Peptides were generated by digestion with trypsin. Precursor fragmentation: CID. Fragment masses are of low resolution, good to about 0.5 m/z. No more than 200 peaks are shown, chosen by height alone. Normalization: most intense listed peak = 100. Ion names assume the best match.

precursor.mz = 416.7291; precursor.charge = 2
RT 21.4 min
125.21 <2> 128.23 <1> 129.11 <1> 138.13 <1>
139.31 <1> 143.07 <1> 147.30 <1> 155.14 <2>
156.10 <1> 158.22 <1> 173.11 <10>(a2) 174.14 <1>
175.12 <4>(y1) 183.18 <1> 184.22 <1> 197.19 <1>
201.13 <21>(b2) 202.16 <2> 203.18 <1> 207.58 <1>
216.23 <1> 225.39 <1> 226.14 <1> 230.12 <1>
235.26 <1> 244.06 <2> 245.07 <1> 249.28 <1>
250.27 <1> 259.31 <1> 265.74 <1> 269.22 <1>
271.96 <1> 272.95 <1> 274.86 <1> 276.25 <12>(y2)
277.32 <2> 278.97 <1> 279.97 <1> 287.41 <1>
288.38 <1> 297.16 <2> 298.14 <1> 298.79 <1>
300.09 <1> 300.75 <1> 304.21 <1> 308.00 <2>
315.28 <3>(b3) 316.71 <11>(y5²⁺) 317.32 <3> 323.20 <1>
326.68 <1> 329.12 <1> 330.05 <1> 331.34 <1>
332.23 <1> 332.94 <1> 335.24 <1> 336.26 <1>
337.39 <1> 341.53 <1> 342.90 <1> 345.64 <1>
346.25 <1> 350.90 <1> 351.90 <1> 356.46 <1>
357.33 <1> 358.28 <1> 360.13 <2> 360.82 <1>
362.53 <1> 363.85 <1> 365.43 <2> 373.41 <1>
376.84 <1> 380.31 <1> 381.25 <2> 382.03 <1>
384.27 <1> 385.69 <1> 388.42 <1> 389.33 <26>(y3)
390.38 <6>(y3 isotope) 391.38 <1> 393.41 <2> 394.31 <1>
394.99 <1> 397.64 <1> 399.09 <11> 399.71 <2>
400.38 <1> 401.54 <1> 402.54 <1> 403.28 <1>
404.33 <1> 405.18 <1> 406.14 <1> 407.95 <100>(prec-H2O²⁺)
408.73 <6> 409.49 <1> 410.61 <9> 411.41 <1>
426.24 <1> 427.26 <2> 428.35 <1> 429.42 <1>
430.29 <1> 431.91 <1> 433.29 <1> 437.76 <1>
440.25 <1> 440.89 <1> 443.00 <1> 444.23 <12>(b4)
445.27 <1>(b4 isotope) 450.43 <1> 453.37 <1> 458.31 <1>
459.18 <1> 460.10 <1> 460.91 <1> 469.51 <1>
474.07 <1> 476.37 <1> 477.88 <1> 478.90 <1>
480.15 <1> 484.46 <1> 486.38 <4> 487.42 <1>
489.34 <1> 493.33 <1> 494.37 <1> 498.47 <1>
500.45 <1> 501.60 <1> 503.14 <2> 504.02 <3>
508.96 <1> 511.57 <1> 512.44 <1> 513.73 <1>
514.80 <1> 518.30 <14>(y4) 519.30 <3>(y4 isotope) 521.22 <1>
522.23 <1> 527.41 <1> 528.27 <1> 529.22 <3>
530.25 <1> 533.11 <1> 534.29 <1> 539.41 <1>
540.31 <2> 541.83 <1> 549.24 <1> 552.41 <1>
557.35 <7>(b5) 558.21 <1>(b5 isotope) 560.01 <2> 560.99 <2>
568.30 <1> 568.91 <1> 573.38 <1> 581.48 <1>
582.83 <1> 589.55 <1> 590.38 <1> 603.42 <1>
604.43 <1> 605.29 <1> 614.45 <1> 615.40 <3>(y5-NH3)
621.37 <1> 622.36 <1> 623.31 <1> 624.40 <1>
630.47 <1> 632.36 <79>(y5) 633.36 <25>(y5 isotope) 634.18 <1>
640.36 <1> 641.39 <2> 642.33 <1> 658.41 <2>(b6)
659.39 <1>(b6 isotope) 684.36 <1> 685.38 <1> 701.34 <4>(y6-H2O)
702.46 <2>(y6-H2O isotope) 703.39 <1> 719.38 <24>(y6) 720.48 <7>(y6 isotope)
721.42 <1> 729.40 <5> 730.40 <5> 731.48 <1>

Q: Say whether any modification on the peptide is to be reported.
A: Modifications to report: none.

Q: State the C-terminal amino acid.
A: It is arginine (R).

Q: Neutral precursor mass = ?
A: Subtract 1.00728 from the m/z and multiply the result by 2: 831.444 Da.

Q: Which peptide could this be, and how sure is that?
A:
  LSNEITR (almost certain)